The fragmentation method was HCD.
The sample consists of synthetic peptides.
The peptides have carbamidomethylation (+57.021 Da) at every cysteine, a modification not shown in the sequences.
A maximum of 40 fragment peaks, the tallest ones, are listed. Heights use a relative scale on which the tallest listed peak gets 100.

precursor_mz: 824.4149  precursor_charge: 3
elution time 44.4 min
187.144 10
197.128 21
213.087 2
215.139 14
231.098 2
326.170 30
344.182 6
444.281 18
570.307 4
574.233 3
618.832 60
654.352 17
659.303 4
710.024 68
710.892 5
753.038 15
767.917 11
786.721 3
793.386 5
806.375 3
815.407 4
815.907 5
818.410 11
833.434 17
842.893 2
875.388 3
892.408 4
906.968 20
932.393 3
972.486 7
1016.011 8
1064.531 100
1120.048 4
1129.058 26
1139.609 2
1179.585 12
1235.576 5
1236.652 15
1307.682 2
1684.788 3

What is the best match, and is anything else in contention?
ITEPSMFMNLAPPPERTDPVTK - firm, 99%

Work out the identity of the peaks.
{"444.281": "y4+", "1139.609": "y10+", "570.307": "y10++", "1236.652": "y11+", "618.832": "y11++", "1307.682": "y12+", "654.352": "y12++", "710.892": "y13++", "767.917": "y14++", "833.434": "y15++", "906.968": "y16++", "972.486": "y17++", "1016.011": "y18++", "1064.531": "y19++", "710.024": "y19+++", "1129.058": "y20++", "753.038": "y20+++", "1179.585": "y21++", "786.721": "y21+++", "215.139": "b2+", "344.182": "b3+", "659.303": "b6+", "806.375": "b7+", "1235.576": "b11+", "1120.048": "y20-H2O++", "197.128": "b2-H2O+", "326.170": "b3-H2O+", "187.144": "a2+", "818.410": "prec-H2O+++", "213.087": "internal DP", "231.098": "internal TE"}